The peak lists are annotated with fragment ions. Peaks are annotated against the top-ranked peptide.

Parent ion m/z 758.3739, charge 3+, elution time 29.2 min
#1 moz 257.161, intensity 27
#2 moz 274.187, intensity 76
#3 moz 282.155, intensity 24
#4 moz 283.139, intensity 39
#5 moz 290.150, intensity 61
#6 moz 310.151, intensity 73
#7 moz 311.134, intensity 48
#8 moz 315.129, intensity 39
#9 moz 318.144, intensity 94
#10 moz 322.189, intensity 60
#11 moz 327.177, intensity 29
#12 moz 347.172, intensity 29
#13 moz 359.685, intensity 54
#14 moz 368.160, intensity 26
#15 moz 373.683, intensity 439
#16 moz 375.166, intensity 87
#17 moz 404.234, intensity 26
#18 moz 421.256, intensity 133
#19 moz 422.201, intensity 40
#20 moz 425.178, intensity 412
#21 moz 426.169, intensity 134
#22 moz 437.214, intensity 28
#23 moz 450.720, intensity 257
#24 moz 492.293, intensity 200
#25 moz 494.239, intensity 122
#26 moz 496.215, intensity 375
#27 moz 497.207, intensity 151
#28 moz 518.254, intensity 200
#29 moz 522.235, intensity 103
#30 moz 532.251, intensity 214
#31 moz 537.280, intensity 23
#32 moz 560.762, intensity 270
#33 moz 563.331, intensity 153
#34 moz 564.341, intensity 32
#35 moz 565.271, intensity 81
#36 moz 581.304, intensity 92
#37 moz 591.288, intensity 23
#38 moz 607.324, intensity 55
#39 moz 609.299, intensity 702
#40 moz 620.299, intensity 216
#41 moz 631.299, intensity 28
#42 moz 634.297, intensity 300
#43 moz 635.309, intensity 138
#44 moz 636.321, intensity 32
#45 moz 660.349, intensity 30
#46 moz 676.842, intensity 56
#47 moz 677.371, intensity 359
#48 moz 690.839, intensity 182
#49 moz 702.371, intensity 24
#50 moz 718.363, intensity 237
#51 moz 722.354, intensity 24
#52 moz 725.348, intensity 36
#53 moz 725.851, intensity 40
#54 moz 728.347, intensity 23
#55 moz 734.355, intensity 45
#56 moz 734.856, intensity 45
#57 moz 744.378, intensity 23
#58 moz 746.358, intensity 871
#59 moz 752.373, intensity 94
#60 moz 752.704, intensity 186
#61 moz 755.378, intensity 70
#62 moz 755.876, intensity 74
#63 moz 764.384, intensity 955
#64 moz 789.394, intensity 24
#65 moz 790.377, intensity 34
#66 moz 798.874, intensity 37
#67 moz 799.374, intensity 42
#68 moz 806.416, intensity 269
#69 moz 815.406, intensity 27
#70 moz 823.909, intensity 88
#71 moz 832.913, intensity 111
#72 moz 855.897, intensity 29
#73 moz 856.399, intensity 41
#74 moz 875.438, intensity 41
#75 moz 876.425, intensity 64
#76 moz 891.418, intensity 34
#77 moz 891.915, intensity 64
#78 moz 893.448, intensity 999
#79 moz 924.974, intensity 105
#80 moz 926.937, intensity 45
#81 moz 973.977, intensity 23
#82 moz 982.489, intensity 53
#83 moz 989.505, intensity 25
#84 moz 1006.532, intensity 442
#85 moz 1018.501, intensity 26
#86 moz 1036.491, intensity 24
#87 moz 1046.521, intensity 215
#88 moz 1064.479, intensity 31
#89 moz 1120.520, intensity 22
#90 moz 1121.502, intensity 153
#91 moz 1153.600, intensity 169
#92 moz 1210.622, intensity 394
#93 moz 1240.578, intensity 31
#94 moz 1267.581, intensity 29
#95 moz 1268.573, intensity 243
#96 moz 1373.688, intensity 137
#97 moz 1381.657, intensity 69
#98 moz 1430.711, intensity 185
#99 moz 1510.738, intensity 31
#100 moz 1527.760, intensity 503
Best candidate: unknown

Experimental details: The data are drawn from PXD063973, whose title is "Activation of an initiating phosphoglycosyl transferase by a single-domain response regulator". Sampled organism(s): Myxococcus xanthus DK 1622. The study asks how the phosphorylated single-domain response regulator EpsW activates exopolysaccharide biosynthesis in Myxococcus xanthus. It compares whole-cell proteomes of an epsW deletion mutant and wild type, and uses MiniTurbo proximity labelling (mTurbo-EpsW versus an sfGFP-mTurbo control) in wild type, difE and difD difG mutant backgrounds to find EpsW interaction partners. Sample conditions: strain: DK1622 background; material: cells. Proteins were digested with trypsin. Recorded with HCD fragmentation (instrument: Orbitrap Exploris 480).